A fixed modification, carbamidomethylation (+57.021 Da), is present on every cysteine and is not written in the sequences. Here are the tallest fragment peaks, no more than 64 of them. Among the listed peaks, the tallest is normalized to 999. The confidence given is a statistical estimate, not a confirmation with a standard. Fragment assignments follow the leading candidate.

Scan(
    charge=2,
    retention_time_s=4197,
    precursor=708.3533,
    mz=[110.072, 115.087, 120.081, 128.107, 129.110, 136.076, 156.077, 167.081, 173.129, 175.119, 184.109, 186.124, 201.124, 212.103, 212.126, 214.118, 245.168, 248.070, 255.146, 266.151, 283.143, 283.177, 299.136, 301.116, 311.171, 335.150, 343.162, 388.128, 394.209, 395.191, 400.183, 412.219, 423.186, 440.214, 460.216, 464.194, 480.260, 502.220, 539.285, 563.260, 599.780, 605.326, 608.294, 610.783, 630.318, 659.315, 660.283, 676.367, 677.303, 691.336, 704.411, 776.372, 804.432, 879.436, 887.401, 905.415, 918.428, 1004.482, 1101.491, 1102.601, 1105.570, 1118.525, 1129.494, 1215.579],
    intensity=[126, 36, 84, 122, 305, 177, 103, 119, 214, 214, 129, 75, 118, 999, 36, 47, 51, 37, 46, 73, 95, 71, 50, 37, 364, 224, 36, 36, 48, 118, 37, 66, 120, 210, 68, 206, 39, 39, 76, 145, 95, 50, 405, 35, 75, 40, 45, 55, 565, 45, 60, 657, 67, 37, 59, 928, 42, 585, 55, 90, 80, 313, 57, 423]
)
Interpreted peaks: 212.103 PN internal | 905.415 y7 | 776.372 y6 | 1004.482 y8 | 677.303 y5 | 1215.579 y10 | 608.294 y10++ | 311.171 PNV internal | 1118.525 y9 | 335.150 y2 | 175.119 y1 | 173.129 a2 | 440.214 PNVE internal | 464.194 y3 | 563.260 y4 | 184.109 PN-CO internal | 201.124 b2 | 395.191 b4-NH3 | 599.780 y10-NH3++ | 539.285 PNVEV internal | 186.124 NV-CO internal | 412.219 b4 | 887.401 y7-H2O | 1101.491 y9-NH3 | 394.209 b4-H2O | 214.118 NV internal | 660.283 y5-NH3 | 343.162 NVE internal
Possible peptides: {"VTPNVEVNVECR": "99%"}
Error: +3.2 ppm
Share of listed intensity explained: 74%
Backbone bonds with an ion: 10 of 11
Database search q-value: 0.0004
Protein match: Sodium/potassium-transporting ATPase subunit beta-2 (ATP1B2, P14415)
Location: 251-262
Organism: Homo sapiens
Observed mass: 1414.692 Da
Residues the ladder does not order: V1-T2

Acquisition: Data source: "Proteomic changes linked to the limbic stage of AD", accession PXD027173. Sample species: Homo sapiens. Sample details: material: brain tissue, entorhinal cortex; clinical group: Alzheimer's disease (Braak stage III-IV); extract: NAS-d3 chemical acetylation, unenriched peptides (global proteome and acetylome). The sample was digested using trypsin. The instrument in this experiment was Q Exactive HF; ions were fragmented by HCD.